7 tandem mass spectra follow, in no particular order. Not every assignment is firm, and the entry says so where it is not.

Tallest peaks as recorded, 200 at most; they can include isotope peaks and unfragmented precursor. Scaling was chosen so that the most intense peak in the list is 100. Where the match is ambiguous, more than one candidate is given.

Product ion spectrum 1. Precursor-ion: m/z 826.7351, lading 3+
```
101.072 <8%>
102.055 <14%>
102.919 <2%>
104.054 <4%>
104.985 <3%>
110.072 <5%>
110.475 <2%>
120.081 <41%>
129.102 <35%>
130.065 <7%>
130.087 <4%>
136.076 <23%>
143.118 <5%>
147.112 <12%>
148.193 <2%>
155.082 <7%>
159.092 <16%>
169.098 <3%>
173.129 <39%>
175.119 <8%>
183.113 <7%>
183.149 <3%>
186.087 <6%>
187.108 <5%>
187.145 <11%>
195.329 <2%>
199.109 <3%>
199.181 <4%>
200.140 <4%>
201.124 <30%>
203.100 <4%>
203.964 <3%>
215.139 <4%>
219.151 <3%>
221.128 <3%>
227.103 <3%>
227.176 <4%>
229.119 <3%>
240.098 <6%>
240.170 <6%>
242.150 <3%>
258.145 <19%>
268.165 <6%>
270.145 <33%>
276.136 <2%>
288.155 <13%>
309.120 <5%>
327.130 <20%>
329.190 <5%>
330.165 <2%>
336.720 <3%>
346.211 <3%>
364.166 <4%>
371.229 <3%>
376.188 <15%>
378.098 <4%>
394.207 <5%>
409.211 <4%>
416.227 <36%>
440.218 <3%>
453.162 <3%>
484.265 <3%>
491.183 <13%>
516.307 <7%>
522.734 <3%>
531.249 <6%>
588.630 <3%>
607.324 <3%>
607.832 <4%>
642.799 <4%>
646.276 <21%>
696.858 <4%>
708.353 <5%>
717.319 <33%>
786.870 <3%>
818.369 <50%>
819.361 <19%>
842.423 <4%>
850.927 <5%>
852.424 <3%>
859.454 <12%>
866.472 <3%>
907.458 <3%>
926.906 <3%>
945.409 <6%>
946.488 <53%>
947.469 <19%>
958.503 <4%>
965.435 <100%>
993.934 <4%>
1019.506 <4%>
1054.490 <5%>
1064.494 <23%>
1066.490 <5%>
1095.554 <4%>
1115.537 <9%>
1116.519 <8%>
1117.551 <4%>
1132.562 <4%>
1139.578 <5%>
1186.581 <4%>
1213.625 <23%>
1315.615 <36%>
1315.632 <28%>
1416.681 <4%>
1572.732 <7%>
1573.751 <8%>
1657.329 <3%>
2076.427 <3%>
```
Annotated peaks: 102.055 immonium E | 110.072 immonium H | 120.081 immonium F | 155.082 int GP | 173.129 a2 | 175.119 y1 | 183.113 b2-H2O | 201.124 b2 | 229.119 int EV | 258.145 b3 | 329.190 y3 | 346.211 int VVF | 371.229 b4 | 416.227 y4 | 531.249 y5 | 646.276 y6 | 717.319 y7 | 818.369 y8 | 965.435 y9 | 1054.490 y19++ | 1064.494 y10 | 1066.490 b20-H2O++ | 1115.537 b10 | 1186.581 b11 | 1315.632 b12
Top hit: SLGISPFHEFAEVVFTAN(deam)DSGPR [secure, 99%]
Modified residues: deamidation on N18
Mass error: -1.1 ppm
Taxon: Bos taurus
Observed mass: 2477.183 Da

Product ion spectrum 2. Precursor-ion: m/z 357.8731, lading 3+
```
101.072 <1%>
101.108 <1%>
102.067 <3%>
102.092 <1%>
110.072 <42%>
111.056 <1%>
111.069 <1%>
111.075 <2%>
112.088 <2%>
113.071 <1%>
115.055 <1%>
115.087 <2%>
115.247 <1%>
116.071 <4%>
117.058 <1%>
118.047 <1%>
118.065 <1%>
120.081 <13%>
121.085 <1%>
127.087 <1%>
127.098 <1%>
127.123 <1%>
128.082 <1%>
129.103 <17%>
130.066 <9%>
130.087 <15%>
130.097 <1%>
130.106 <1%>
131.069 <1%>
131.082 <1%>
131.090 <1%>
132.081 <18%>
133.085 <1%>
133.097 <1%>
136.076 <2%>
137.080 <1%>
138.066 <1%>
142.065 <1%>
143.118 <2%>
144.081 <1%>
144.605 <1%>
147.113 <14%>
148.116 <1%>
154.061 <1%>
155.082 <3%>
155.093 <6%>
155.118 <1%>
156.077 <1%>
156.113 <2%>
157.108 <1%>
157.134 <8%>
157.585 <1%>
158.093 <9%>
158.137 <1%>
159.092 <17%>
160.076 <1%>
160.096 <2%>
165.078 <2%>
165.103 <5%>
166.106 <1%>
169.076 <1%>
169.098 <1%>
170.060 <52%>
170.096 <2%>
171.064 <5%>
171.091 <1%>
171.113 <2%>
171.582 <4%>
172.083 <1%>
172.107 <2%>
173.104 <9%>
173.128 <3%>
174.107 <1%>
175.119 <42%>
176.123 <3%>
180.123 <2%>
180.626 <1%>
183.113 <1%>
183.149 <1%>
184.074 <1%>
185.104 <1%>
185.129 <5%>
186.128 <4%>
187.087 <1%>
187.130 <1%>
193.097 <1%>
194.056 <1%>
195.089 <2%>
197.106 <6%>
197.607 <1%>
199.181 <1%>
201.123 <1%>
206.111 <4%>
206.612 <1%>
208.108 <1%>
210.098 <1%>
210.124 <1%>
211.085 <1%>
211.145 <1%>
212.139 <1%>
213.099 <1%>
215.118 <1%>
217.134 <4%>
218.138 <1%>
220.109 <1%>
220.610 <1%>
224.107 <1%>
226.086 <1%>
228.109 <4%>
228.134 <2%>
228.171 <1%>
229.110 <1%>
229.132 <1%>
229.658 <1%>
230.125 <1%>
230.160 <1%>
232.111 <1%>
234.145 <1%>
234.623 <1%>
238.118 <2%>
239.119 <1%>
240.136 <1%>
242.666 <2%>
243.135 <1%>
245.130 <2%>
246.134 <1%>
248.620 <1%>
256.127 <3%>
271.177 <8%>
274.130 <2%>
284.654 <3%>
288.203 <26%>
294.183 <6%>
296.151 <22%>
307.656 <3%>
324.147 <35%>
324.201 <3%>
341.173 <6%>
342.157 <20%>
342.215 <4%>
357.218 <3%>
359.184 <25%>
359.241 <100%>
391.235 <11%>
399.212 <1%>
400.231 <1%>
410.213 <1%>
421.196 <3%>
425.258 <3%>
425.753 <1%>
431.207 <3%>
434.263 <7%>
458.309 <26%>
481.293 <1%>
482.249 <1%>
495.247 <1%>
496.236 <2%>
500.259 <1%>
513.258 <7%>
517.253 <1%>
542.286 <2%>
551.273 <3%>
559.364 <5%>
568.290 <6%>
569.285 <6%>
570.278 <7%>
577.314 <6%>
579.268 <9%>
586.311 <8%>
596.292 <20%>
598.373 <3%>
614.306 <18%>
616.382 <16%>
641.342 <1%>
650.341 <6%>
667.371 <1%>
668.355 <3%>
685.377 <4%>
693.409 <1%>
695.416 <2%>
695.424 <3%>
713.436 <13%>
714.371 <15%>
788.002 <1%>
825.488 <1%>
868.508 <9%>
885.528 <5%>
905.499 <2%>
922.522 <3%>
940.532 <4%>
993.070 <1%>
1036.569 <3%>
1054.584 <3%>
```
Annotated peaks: 112.088 immonium R-NH3 | 144.605 y2++ | 157.108 y1-H2O | 158.093 y1-NH3 | 159.092 immonium W | 160.096 immonium W isotope | 171.091 b2-H2O++ | 171.582 b2-NH3++ | 172.083 b2-NH3++ isotope | 175.119 y1 | 176.123 y1 isotope | 180.123 y3++ | 180.626 y3++ isotope | 220.109 b3-NH3++ | 220.610 b3-NH3++ isotope | 229.658 y4++ | 230.160 y4++ isotope | 248.620 b4-NH3++ | 271.177 y2-NH3 | 288.203 y2 | 307.656 b5++ | 341.173 b2-H2O | 342.157 b2-NH3 | 342.215 y3-NH3 | 458.309 y4 | 495.247 b4-H2O | 496.236 b4-NH3 | 513.258 b4 | 586.311 a5 | 596.292 b5-H2O | 598.373 y6-H2O | 614.306 b5 | 616.382 y6 | 695.416 y7-H2O | 713.436 y7
Top hit: W(ox)RPGTVALR [uncertain, 60%]
Observed mass: 1070.597 Da

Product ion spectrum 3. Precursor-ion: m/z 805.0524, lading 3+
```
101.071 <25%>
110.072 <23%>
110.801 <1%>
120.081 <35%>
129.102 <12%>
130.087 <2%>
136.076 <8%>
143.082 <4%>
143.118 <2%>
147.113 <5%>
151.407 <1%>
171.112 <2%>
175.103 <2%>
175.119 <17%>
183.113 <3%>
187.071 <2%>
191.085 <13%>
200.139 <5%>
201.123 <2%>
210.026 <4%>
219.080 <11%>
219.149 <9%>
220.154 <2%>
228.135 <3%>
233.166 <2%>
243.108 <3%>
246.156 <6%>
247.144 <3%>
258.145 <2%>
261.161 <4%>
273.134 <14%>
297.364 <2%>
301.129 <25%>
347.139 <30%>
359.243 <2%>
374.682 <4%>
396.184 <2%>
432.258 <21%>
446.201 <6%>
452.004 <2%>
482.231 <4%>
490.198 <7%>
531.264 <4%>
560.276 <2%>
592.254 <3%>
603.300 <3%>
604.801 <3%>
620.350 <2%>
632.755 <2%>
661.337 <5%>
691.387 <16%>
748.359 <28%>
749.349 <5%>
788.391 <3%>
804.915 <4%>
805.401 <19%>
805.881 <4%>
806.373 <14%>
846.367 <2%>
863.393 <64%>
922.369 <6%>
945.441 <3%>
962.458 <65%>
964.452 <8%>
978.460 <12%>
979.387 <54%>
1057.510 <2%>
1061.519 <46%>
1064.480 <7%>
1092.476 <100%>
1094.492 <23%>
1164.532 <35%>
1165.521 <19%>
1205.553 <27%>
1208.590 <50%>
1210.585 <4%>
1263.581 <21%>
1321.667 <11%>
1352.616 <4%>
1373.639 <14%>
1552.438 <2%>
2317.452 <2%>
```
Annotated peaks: 101.071 immonium Q | 110.072 immonium H | 120.081 immonium F | 136.076 immonium Y | 143.118 int GI-CO | 171.112 int GI | 175.119 y1 | 219.149 int FV-CO | 220.154 int FV-CO isotope | 233.166 int IF-CO | 243.108 int QN | 247.144 int FV | 258.145 int KE | 261.161 int IF | 273.134 a2 | 301.129 b2 | 374.682 y6++ | 432.258 y3 | 490.198 b8++ | 531.264 y9++ | 592.254 b4 | 604.801 y10++ | 661.337 y5 | 748.359 y6 | 846.367 y7-NH3 | 863.393 y7 | 922.369 b7 | 945.441 y8-NH3 | 962.458 y8 | 979.387 b8 | 1061.519 y9 | 1064.480 a9 | 1092.476 b9 | 1205.553 b10 | 1208.590 y10 | 1321.667 y11 | 1352.616 b11
Top hit: HYYQNTN(deam)GIIFVVDSNDKER [favoured, 75%]; HYYQN(deam)TNGIIFVVDSNDKER [outside chance, 20%]
The fragments leave the site open.
Observed mass: 2412.135 Da

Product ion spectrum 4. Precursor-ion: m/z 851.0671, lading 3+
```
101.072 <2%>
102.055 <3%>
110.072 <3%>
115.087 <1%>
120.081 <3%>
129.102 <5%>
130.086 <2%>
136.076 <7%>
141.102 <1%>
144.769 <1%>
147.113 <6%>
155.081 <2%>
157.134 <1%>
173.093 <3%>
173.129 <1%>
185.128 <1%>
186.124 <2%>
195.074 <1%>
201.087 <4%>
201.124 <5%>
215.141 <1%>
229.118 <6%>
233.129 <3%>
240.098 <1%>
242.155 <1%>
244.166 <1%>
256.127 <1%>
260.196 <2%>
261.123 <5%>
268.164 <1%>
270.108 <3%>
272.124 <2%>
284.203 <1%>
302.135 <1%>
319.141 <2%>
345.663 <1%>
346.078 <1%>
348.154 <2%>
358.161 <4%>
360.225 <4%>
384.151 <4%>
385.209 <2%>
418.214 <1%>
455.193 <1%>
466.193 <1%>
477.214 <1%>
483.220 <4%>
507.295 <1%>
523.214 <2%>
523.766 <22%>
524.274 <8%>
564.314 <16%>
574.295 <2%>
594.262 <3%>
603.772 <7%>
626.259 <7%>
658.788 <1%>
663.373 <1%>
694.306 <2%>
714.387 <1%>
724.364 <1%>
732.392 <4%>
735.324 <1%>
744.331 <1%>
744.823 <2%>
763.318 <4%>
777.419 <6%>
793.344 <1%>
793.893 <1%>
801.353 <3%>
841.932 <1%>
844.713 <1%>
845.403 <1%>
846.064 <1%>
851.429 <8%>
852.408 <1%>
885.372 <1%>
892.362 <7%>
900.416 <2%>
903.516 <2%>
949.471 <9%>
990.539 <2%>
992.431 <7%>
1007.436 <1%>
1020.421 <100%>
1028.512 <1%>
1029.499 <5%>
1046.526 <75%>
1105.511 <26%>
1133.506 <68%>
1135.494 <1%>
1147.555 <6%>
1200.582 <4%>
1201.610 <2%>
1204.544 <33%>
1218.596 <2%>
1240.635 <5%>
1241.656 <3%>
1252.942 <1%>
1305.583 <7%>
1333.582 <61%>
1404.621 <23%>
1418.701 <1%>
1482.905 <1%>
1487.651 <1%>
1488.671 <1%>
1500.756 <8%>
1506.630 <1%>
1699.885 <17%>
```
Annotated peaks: 101.072 immonium Q | 102.055 immonium E | 110.072 immonium H | 120.081 immonium F | 129.102 y1-H2O | 130.086 y1-NH3 | 147.113 y1 | 155.081 int PG | 157.134 int LA-CO | 173.093 int AT | 185.128 int LA | 201.087 int AE | 201.124 a2 | 229.118 b2 | 270.108 int PGD | 272.124 int AEA | 302.135 int EAT | 319.141 int GFN | 358.161 b3 | 360.225 y3 | 384.151 int PGDN | 385.209 int LAEA | 483.220 int PGDNV | 507.295 y4 | 523.766 y10++ | 564.314 y5 | 574.295 y11++ | 594.262 b10-NH3++ | 626.259 b5 | 658.788 b11-NH3++ | 694.306 b12-NH3++ | 735.324 a6 | 744.331 b13-H2O++ | 744.823 b13-NH3++ | 763.318 b6 | 777.419 y7 | 793.344 b14-NH3++ | 845.403 p-NH3+++ | 892.362 b7 | 949.471 y9 | 992.431 a8 | 1020.421 b8 | 1028.512 y10-H2O | 1029.499 y10-NH3 | 1046.526 y10 | 1105.511 a9 | 1133.506 b9 | 1204.544 b10 | 1305.583 a11 | 1333.582 b11 | 1404.621 b12 | 1418.701 y14 | 1487.651 b13-H2O
Top hit: (fo)-SIEMHHEQLAEATPGDNVGFNVK [favoured, 80%]; S(fo)IEMHHEQLAEATPGDNVGFNVK [outside chance, 5%]
The fragments leave the site open.
Observed mass: 2550.179 Da

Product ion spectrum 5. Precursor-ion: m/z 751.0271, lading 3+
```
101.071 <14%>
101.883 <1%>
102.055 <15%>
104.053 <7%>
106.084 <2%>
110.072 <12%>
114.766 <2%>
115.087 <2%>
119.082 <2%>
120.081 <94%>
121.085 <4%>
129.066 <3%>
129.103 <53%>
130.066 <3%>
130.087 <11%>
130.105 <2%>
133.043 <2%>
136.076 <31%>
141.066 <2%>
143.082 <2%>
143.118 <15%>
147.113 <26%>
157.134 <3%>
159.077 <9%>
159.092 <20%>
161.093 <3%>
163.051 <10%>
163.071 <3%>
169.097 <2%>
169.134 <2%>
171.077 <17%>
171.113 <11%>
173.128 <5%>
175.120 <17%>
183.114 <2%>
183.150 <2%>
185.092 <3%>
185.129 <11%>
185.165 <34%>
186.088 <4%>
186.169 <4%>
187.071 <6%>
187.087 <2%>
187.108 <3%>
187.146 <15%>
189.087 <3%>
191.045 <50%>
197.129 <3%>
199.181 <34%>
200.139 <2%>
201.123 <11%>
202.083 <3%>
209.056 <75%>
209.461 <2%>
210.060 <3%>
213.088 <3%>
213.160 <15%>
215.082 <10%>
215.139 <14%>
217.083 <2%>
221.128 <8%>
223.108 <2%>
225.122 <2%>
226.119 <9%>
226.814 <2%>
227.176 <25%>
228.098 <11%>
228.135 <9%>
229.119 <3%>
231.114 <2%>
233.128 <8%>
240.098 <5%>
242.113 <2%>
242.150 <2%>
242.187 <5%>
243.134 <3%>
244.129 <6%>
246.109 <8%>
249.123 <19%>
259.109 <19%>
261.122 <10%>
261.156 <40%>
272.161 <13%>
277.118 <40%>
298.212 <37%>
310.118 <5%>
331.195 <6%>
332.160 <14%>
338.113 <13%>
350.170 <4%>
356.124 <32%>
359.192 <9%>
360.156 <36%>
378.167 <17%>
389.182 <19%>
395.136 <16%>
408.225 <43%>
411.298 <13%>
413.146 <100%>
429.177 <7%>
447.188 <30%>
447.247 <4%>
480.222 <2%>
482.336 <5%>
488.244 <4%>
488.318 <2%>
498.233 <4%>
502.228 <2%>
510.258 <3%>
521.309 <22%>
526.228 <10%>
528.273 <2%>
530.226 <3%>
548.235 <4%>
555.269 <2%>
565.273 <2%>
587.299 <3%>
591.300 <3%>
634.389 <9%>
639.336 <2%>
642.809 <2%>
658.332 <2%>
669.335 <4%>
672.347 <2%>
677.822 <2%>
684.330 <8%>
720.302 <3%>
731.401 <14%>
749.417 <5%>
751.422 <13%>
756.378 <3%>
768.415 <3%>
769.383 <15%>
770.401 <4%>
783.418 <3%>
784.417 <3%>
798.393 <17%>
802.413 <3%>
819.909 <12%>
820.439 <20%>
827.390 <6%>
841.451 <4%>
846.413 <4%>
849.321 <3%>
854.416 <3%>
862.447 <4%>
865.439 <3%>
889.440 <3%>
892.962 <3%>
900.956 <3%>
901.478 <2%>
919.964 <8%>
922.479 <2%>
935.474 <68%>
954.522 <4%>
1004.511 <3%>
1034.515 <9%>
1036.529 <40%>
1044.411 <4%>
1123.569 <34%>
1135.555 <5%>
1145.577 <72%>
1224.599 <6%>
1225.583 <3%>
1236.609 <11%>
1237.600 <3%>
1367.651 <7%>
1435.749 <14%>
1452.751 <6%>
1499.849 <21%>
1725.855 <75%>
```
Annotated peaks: 101.071 immonium Q | 104.053 immonium M | 110.072 immonium H | 120.081 immonium F | 121.085 immonium F isotope | 129.103 y1-H2O | 130.087 y1-NH3 | 130.105 y1-H2O isotope | 136.076 immonium Y | 147.113 y1 | 191.045 b2-H2O | 209.056 b2 | 210.060 b2 isotope | 228.098 int STG-H2O | 246.109 int STG | 272.161 int TGL | 338.113 b3-H2O | 356.124 b3 | 359.192 y3-NH3 | 395.136 b4-H2O | 413.146 b4 | 447.247 y4 | 498.233 a5 | 526.228 b5 | 684.330 y12++ | 769.383 y14++ | 798.393 y7 | 819.909 y15++ | 854.416 y16-H2O++ | 919.964 y17++ | 935.474 y8 | 1034.515 y9 | 1135.555 y10 | 1236.609 y11 | 1367.651 y12 | 1725.855 y16
Top hit: EGFGISTGLMTTVHSYTATQK + a sodium ion in place of a proton (+21.982 Da) (site open) [probable, 90%]
Observed mass: 2250.059 Da

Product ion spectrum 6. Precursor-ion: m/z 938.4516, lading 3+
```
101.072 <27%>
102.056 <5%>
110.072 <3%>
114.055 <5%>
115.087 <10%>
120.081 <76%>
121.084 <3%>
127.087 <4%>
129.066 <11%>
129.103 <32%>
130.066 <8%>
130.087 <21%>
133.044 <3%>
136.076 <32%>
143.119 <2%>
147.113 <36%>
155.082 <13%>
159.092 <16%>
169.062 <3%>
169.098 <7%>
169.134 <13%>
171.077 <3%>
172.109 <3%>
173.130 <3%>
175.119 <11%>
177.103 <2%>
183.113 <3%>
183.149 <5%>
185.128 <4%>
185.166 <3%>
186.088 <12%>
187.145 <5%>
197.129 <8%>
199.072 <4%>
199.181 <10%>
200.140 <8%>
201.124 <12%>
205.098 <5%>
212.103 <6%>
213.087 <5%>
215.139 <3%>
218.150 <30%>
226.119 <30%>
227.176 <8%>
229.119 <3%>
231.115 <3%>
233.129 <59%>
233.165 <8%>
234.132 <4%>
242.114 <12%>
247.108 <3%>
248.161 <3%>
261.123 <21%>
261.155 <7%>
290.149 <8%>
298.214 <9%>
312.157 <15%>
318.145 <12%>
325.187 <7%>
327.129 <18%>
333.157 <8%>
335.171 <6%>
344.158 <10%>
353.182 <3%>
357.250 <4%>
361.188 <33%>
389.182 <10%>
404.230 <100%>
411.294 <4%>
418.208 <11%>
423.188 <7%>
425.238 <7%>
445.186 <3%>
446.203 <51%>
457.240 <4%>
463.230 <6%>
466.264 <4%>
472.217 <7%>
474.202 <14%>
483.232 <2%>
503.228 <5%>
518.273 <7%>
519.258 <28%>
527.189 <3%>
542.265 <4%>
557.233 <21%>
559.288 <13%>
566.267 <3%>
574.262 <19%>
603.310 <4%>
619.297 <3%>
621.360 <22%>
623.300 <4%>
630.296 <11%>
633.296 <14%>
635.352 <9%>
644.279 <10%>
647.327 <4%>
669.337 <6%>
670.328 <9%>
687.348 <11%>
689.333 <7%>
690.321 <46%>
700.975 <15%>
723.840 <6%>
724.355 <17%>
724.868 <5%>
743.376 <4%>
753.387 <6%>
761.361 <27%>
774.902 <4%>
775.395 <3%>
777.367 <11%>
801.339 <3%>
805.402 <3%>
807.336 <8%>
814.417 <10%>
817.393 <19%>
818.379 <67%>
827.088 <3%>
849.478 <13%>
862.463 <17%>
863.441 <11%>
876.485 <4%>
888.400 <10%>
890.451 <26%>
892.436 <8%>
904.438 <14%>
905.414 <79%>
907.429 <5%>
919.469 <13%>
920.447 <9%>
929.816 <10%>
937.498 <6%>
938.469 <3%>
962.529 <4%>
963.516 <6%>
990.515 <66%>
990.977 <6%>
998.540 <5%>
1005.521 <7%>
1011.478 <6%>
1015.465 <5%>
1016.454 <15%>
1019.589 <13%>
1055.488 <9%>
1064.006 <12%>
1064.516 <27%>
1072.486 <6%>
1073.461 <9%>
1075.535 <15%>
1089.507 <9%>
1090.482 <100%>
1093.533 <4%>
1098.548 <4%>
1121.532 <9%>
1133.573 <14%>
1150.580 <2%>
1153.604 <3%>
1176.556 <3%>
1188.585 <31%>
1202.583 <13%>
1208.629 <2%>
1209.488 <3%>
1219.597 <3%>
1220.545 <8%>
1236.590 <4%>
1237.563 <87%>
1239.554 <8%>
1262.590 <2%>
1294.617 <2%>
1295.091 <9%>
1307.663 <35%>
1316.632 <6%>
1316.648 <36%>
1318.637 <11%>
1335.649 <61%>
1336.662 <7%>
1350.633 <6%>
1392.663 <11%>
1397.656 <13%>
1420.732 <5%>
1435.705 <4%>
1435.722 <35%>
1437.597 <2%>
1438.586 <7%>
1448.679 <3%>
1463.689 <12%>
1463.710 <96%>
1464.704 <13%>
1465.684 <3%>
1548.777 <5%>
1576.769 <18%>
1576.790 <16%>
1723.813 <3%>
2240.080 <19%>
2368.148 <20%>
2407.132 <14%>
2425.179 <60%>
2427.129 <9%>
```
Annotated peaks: 101.072 a2 | 120.081 immonium F | 121.084 immonium F isotope | 127.087 int GP-CO | 129.066 b2 | 129.103 y1-H2O | 130.087 y1-NH3 | 136.076 immonium Y | 147.113 y1 | 155.082 int GP | 159.092 immonium W | 177.103 int FG-CO | 186.088 int GQ | 200.140 y2-H2O | 201.124 y2-NH3 | 205.098 int FG | 213.087 int PD | 218.150 y2 | 226.119 b3 | 233.129 int PY-CO | 234.132 int PY-CO isotope | 261.123 int PY | 318.145 int GPY | 327.129 int PDN | 333.157 int FGQ | 344.158 int QSGA | 361.188 a4 | 389.182 b4 | 404.230 y3 | 418.208 a5 | 446.203 b5 | 474.202 int PDNF | 483.232 int RPDN | 519.258 y4 | 557.233 b6-NH3 | 559.288 int PYGQI | 574.262 b6 | 633.296 y5 | 669.337 b7-H2O | 670.328 b7-NH3 | 687.348 b7 | 690.321 y6 | 723.840 b13-NH3++ | 761.361 y7 | 817.393 b8-NH3 | 818.379 y8 | 905.414 y9 | 990.515 b9 | 1015.465 y10-H2O | 1016.454 y10-NH3 | 1055.488 y19-NH3++ | 1064.006 y19++ | 1064.516 y19++ isotope | 1072.486 y11-H2O | 1073.461 y11-NH3 | 1090.482 y11 | 1202.583 b11 | 1220.545 y12-NH3 | 1237.563 y12 | 1294.617 y23++ | 1316.648 b12 | 1350.633 y13 | 1435.705 a13 | 1463.710 b13 | 1464.704 b13 isotope | 1576.790 b14 | 2240.080 y20 | 2368.148 y21 | 2425.179 y22
Top hit: AGPYGQIFRPDNFIFGQSGAGNN(deam)WAK [secure, 98%]
Modified residues: deamidation on N23
Mass error: -1.0 ppm
Taxon: Trypanosoma brucei
Observed mass: 2812.333 Da

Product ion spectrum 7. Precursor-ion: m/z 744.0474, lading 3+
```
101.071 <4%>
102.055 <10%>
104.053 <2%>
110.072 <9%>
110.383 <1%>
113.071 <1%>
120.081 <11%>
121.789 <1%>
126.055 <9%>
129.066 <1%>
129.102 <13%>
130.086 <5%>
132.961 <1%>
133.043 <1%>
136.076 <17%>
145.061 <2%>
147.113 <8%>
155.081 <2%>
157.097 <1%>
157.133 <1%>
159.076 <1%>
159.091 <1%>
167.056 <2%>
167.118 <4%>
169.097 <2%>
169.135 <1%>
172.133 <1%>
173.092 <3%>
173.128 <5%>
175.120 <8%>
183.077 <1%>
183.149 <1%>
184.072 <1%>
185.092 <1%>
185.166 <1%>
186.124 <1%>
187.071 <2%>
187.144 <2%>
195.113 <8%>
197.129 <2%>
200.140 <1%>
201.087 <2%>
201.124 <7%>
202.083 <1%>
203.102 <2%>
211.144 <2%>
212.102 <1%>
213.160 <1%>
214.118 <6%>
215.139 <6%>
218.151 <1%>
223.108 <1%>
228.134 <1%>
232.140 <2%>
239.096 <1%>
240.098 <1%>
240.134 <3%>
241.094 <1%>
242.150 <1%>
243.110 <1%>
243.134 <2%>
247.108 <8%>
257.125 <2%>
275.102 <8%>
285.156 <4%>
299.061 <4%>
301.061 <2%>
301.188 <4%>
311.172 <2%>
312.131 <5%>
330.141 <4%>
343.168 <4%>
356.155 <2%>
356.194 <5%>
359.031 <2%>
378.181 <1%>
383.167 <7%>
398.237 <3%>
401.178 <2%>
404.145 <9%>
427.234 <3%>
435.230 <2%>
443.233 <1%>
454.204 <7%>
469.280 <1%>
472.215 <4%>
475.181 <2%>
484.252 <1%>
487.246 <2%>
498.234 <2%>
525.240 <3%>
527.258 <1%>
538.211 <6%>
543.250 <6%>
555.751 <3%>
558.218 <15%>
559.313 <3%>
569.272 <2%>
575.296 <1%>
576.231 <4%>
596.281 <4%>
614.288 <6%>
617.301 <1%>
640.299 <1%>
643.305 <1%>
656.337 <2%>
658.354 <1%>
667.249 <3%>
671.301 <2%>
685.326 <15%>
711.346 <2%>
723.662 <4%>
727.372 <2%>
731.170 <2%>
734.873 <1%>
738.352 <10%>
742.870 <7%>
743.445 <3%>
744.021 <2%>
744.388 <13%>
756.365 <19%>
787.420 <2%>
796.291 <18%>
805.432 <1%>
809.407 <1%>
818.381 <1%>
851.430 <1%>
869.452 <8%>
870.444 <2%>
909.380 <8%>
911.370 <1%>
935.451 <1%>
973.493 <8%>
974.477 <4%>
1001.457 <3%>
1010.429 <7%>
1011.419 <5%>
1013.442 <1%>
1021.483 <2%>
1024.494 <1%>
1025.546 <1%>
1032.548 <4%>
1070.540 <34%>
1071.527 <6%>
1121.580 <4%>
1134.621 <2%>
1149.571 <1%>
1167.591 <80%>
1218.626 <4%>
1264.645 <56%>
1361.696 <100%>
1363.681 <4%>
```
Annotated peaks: 101.071 int GA-CO | 102.055 immonium E | 129.066 int GA | 129.102 y1-H2O | 130.086 y1-NH3 | 145.061 b2 | 147.113 y1 | 167.118 int PP-CO | 173.128 int IS-CO | 183.149 int LP-CO | 184.072 b3-H2O | 195.113 int PP | 201.124 int IS | 202.083 b3 | 211.144 int LP | 214.118 int AAA | 241.094 b4-H2O | 243.110 int GGGA | 257.125 int GGAA | 285.156 int AAAA | 312.131 b5-H2O | 330.141 b5 | 383.167 b6-H2O | 401.178 b6 | 454.204 b7-H2O | 472.215 b7 | 487.246 y8++ | 525.240 b8-H2O | 527.258 y9-NH3++ | 543.250 b8 | 575.296 y10-H2O++ | 596.281 b9-H2O | 614.288 b9 | 685.326 b10 | 738.352 b11-H2O | 756.365 b11 | 851.430 b12-H2O | 869.452 b12 | 973.493 y8 | 1070.540 y9 | 1149.571 y10-H2O | 1167.591 y10 | 1264.645 y11 | 1361.696 y12
Top hit: SGGGAAAAAAALPPPPPISEEK(fo)DK [probable, 90%]
Modified residues: formylation on K22
Mass error: -3.3 ppm
Taxon: Trypanosoma brucei
Observed mass: 2229.120 Da

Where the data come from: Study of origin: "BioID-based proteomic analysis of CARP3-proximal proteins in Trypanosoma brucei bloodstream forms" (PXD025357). The material is from Trypanosoma brucei. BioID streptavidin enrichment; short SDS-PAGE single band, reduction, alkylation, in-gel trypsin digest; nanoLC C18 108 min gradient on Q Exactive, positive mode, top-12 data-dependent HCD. The digest was prepared with trypsin. Instrument = Q Exactive. These are deconvoluted peaks, so an ion of higher charge, the precursor included, can appear at its 1+ m/z.